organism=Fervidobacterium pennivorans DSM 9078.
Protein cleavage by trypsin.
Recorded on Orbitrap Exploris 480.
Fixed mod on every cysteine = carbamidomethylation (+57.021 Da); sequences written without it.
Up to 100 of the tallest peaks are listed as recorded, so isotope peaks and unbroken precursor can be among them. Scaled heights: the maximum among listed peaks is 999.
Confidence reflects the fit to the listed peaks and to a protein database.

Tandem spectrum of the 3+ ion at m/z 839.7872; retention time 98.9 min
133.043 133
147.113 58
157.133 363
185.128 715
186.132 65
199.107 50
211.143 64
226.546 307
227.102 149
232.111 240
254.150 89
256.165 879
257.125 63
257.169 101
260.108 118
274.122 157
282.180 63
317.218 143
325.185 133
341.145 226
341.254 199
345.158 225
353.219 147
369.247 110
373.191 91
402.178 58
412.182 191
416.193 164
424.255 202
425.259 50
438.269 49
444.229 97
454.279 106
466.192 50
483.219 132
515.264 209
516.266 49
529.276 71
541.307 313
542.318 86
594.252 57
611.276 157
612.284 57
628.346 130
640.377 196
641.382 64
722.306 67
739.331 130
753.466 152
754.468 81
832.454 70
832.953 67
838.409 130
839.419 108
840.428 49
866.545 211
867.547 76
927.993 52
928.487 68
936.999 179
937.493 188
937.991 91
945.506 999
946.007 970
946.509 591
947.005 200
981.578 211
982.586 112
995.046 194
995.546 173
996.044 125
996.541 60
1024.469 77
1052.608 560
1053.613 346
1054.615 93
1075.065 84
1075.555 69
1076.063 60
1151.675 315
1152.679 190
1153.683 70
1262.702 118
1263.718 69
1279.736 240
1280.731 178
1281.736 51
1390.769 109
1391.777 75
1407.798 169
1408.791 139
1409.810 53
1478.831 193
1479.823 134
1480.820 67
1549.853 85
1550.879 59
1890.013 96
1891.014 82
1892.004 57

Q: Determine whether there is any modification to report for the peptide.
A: None to report.

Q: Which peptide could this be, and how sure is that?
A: IAAICVPENAAQQVADLLVSHGIK - 99%

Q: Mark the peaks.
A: Imm-C(cam) at 133.043, y1 at 147.113, a2 at 157.133, b2 at 185.128, b2 iso1 at 186.132, int(PE-CO) at 199.107, int(PE) at 227.102, int(CV-CO) at 232.111, b3 at 256.165, int(QQ) at 257.125, b3 iso1 at 257.169, int(CV) at 260.108, int(IC) at 274.122, y3 at 317.218, int(PEN) at 341.145, a4 at 341.254, int(AIC) at 345.158, b4 at 369.247, int(ICV) at 373.191, int(PENA) at 412.182, int(AAIC) at 416.193, int(AICV) at 444.229, y4 at 454.279, int(PENAA) at 483.219, b5 at 529.276, y5 at 541.307, int(PENAAQ) at 611.276, int(PENAAQ) iso1 at 612.284, b6 at 628.346, y6 at 640.377, y6 iso1 at 641.382, y7 at 753.466, y7 iso1 at 754.468, y16++ at 832.454, y16++ iso1 at 832.953, y8 at 866.545, y8 iso1 at 867.547, y18-NH3++ at 936.999, y18-NH3++ iso1 at 937.493, y18-NH3++ iso2 at 937.991, y18++ at 945.506, y18++ iso1 at 946.007, y18++ iso2 at 946.509, y18++ iso3 at 947.005, y9 at 981.578, y9 iso1 at 982.586, y19++ at 995.046, y19++ iso1 at 995.546, y19++ iso2 at 996.044, y19++ iso3 at 996.541, y10 at 1052.608, y10 iso1 at 1053.613, y10 iso2 at 1054.615, y20++ at 1075.065, y11 at 1151.675, y11 iso1 at 1152.679, y11 iso2 at 1153.683, y12-NH3 at 1262.702, y12 at 1279.736, y12 iso1 at 1280.731, y12 iso2 at 1281.736, y13-NH3 at 1390.769, y13-NH3 iso1 at 1391.777, y13 at 1407.798, y13 iso1 at 1408.791, y14 at 1478.831, y14 iso1 at 1479.823, y14 iso2 at 1480.820, y15 at 1549.853, y18 at 1890.013, y18 iso1 at 1891.014, y18 iso2 at 1892.004